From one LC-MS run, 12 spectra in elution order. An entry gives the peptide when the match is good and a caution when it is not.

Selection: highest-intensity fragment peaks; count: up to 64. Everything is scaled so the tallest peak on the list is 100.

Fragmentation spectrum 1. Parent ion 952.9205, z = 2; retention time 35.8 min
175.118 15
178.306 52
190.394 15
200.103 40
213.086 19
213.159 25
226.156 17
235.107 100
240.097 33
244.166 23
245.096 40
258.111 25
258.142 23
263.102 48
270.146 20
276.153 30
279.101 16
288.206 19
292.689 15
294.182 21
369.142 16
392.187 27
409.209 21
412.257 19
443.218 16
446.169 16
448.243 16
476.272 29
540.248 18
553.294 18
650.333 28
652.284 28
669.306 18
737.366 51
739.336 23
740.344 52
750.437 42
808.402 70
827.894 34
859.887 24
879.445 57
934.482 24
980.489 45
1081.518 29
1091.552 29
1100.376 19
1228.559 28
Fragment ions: y2 = 276.153, y4 = 476.272, y6 = 650.333, y7 = 737.366, y8 = 808.402, b2 = 263.102, y2-H2O = 258.142, a2 = 235.107
ID: DFEQEM[Oxidation]AMVASSSSLEK - 0.65; or DFEQEMAM[Oxidation]VASSSSLEK - 0.25; or something else - 0.10
Same sequence; the site is what is uncertain.

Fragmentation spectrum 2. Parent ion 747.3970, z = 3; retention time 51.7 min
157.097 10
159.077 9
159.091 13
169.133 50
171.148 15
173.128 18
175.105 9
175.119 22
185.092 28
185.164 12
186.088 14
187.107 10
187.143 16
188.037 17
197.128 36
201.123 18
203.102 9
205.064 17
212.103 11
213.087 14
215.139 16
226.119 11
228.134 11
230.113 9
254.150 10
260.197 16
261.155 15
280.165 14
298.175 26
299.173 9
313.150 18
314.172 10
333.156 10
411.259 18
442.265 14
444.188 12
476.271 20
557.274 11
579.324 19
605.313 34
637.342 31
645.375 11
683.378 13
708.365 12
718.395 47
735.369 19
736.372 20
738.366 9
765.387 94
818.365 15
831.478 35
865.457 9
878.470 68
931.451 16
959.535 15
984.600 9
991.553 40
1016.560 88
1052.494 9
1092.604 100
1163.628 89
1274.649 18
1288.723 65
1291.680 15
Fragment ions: y1 = 175.119, y5 = 579.324, y6 = 708.365, y7 = 765.387, y8 = 878.470, y9 = 991.553, y10 = 1092.604, y12 = 1288.723, b3-H2O = 254.150, internal PVT-H2O = 280.165, internal PVT = 298.175, internal ALE = 314.172, internal PVTL = 411.259
ID: AISALEYGM[Oxidation]PVTLIGESVFAR - 0.90

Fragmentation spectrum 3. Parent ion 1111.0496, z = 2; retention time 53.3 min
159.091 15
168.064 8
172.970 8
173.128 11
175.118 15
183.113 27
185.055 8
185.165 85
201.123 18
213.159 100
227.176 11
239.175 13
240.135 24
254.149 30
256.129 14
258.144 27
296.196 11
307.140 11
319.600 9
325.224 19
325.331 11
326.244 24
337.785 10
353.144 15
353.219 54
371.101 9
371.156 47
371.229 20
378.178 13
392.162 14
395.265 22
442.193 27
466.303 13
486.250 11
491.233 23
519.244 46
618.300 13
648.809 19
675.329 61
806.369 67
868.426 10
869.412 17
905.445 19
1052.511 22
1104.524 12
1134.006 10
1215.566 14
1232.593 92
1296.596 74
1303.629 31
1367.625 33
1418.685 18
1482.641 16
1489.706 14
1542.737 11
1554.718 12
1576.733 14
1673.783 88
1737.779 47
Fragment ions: y4 = 519.244, y5 = 618.300, y6 = 675.329, y7 = 806.369, y8 = 905.445, y9 = 1052.511, y11 = 1296.596, y11^2 = 648.809, y12 = 1367.625, y13 = 1482.641, y16 = 1737.779, b2 = 213.159, b3 = 326.244, y2-H2O = 258.144, y11-CH4SO = 1232.593, y12-CH4SO = 1303.629, y14-CH4SO = 1489.706, y15-CH4SO = 1576.733, y16-CH4SO = 1673.783, b4-H2O = 395.265, b5-H2O = 466.303, a2 = 185.165, internal IS-CO = 173.128, internal IS-H2O = 183.113, internal IS = 201.123, internal II = 227.176, internal SAP = 256.129, internal PSAD = 371.156, internal PM[Oxidation]F = 392.162, internal PSADA = 442.193, internal PM[Oxidation]FV = 491.233
ID: VIISAPSADAPM[Oxidation]FVMGVNED[Methyl]K - 0.75; or VIISAPSADAPM[Oxidation]FVMGVNE[Methyl]DK - 0.15
Same sequence; the site is what is uncertain.

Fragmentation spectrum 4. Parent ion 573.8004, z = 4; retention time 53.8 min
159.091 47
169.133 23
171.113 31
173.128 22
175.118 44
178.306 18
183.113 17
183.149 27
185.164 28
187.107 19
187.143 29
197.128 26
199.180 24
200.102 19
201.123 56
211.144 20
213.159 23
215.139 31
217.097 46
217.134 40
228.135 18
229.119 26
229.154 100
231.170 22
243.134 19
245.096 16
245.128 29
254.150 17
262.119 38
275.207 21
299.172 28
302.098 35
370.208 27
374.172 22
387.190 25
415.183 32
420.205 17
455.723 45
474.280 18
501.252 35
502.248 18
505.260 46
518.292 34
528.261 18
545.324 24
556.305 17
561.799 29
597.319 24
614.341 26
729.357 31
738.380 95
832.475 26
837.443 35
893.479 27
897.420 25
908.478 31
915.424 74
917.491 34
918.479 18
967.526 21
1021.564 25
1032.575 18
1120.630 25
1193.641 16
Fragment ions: y2 = 275.207, y5 = 518.292, y7 = 738.380, y8 = 837.443, y9 = 908.478, y10 = 1021.564, y11 = 1120.630, y17^2 = 893.479, b2 = 262.119, y3-NH3^2 = 187.107, b2-NH3 = 245.096
ID: FNPFEITNHAVLAVGYGADKK picked at isotope +1 - 0.80; or FNPFEITN[Deamidated]HAVLAVGYGADKK - 0.05
A deamidated peptide is hard to tell from a heavier isotope of the unmodified one.

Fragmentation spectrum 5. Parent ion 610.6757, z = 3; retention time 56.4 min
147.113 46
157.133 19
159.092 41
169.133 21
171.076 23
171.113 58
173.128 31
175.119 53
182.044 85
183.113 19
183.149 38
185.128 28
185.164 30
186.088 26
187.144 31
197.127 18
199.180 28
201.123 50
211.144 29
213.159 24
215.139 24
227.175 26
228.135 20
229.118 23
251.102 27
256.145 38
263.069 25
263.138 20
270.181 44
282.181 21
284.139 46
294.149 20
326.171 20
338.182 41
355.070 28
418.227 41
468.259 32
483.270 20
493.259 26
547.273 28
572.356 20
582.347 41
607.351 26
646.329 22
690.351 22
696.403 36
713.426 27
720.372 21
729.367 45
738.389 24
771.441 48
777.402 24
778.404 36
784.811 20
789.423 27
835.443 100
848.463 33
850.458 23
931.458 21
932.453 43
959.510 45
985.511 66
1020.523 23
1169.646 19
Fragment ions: y1 = 147.113, y2 = 294.149, y5 = 607.351, y6 = 738.389, y7 = 835.443, y7^2 = 418.227, y9 = 1020.523, b2 = 171.113, b3 = 270.181, b9 = 696.403, y6-H2O = 720.372, y7-CH4SO = 771.441, internal AGG = 186.088, internal GGI = 228.135
ID: VAVLGAAGGIGQPMSLLM[Oxidation]K picked at isotope +1 - 0.99

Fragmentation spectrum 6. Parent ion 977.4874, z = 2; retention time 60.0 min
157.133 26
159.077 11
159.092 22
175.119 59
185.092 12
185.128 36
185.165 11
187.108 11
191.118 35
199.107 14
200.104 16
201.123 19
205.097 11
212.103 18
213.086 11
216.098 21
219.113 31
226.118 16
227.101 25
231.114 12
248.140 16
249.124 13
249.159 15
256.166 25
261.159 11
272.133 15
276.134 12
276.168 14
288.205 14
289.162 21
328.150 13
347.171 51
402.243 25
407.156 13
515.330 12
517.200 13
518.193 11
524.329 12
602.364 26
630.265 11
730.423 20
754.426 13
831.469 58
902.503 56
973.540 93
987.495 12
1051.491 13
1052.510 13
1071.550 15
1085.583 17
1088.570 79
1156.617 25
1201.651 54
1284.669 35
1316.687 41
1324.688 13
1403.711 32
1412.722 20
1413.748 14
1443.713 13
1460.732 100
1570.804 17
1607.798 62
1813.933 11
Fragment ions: y1 = 175.119, y2 = 289.162, y3 = 402.243, y4 = 515.330, y5 = 602.364, y6 = 730.423, y7 = 831.469, y8 = 902.503, y9 = 973.540, y10 = 1088.570, y11 = 1201.651, y12 = 1316.687, y13 = 1403.711, y14 = 1460.732, y15 = 1607.798, b2 = 219.113, b3 = 347.171, y2-NH3 = 272.133, y10-NH3 = 1071.550, y14-NH3 = 1443.713, a2 = 191.118, internal AQ = 200.104, internal SL = 201.123, internal FG = 205.097, internal QS = 216.098, internal QF-CO = 248.140, internal QF = 276.134, internal FGSD = 407.156
ID: FAQFGSDLDAATQSLLNR - 0.99

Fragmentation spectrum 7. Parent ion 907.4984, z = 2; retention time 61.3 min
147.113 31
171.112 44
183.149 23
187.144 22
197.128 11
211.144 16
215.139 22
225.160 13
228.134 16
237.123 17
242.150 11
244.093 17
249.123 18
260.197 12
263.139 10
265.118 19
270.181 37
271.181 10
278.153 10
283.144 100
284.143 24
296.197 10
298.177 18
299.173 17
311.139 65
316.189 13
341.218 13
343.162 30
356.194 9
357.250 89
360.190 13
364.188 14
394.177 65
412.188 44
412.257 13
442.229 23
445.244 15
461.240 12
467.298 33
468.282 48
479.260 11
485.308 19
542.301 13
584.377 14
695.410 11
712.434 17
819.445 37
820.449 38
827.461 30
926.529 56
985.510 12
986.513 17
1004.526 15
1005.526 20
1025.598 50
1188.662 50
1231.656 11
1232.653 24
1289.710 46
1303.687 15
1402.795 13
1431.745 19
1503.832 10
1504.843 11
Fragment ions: y1 = 147.113, y2 = 278.153, y7 = 819.445, y12 = 1232.653, y13 = 1303.687, y15 = 1431.745, b2 = 171.112, b3 = 270.181, y7+i = 820.449
ID: VAVLGAAGGIGQ[Deamidated]PMSLLMK - 0.50; or something else - 0.50

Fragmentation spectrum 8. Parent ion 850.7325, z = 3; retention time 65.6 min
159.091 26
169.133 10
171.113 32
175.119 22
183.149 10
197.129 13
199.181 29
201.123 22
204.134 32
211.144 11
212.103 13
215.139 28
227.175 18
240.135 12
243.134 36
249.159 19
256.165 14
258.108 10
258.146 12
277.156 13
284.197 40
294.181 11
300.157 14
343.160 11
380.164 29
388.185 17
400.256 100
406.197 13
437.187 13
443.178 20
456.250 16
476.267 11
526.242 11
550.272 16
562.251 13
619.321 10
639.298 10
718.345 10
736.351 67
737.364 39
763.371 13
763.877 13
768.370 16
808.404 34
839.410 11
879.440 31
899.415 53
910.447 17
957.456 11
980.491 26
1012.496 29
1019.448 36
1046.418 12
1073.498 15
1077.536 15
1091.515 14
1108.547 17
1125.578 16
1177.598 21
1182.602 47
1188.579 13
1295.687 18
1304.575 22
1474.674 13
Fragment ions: y4 = 476.267, y7 = 737.364, y8 = 808.404, y9 = 879.440, y10 = 980.491, y11 = 1108.547, b3 = 380.164, b5 = 550.272, y2-H2O = 258.146, y11-NH3 = 1091.515
ID: LCYVALDFEQEMQTAASSSSLEK - 0.90

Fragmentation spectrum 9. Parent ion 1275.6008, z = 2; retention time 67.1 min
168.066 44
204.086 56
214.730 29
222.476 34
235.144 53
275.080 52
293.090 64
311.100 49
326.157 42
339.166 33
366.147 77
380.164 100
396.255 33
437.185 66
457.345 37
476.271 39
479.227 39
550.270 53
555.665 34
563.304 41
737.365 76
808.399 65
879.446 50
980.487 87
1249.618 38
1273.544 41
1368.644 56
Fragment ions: y4 = 476.271, y5 = 563.304, y7 = 737.365, y8 = 808.399, y9 = 879.446, y10 = 980.487, y13 = 1368.644, b3 = 380.164, b4 = 479.227, b5 = 550.270, internal CYV = 366.147, internal CYVA = 437.185
ID: LCYVALDFEQEMQTAASSSSLEK - 0.90

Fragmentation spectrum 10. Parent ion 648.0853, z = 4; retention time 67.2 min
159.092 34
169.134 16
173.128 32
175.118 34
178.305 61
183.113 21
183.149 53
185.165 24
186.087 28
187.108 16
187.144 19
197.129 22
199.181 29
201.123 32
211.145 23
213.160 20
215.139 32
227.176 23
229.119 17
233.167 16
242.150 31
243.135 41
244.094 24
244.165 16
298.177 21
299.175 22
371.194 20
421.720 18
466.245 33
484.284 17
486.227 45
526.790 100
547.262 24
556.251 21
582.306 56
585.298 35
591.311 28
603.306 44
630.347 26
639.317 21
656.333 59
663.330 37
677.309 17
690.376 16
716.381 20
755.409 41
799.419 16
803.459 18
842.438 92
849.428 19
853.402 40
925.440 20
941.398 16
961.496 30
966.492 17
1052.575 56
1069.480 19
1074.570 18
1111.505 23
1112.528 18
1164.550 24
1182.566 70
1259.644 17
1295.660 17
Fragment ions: y1 = 175.118, y4 = 486.227, y5 = 585.298, y6 = 656.333, y7 = 755.409, y8 = 842.438, y8^2 = 421.720, y10 = 1052.575, y10^2 = 526.790, y11^2 = 591.311, b2 = 211.145, b8 = 925.440, b10 = 1111.505, b10^2 = 556.251, b11 = 1182.566, y11-H2O^2 = 582.306, b11-H2O = 1164.550, b12-H2O^2 = 639.317, a2 = 183.149, a3 = 298.177, internal LS-CO = 173.128, internal LS-H2O = 183.113, internal VS = 187.108, internal LL-CO = 199.181, internal LS = 201.123, internal LE-CO = 215.139, internal LL = 227.176, internal GAL = 242.150, internal LE = 243.135, internal EGAL = 371.194
ID: LPDHVSFEEGALLEPLSVAVHACR - 0.99

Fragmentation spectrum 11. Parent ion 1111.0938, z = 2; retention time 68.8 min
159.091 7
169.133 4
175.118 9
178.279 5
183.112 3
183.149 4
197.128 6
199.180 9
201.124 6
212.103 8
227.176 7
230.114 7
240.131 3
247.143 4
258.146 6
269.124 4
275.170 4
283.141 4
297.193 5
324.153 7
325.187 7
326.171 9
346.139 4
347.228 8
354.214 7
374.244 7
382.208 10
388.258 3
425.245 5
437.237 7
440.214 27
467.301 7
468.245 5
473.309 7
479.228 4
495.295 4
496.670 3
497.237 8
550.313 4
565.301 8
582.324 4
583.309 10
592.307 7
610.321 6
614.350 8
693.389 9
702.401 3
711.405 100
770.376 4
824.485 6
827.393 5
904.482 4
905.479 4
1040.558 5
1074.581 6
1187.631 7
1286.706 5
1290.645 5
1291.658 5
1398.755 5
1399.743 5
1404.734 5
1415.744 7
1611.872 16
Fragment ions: no ion series assigned
ID: unknown

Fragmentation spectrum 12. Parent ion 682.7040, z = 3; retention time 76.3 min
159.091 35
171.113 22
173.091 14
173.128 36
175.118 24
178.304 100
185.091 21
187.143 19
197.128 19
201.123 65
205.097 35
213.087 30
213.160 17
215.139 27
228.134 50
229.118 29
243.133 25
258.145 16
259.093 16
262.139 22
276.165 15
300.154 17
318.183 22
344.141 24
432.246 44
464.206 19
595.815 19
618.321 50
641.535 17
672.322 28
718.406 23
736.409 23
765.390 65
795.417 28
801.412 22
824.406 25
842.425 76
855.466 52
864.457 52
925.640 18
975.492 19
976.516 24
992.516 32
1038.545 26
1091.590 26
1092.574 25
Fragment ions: y2 = 262.139, y4 = 432.246, y5 = 618.321, y6 = 765.390, y7 = 864.457, y8 = 992.516, y9 = 1091.590, b2 = 213.087, b7 = 672.322, b9 = 842.425, y8-NH3 = 975.492, b9-H2O = 824.406, a2 = 185.091, Imm-W = 159.091
ID: DPVTSATLGIVQVFWGLDK - 0.99

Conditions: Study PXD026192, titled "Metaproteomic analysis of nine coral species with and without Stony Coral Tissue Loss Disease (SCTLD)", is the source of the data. Metaproteomic survey of the coral holobiont in nine reef-building coral species sampled as apparently healthy colonies or colonies with Stony Coral Tissue Loss Disease (SCTLD), to find molecular traits of disease progression shared across species. The runs here cover six species. Sample conditions: organism: Meandrina meandrites; material: coral nubbin (tissue with skeleton). enzyme=trypsin. Data were collected on Orbitrap Fusion Lumos.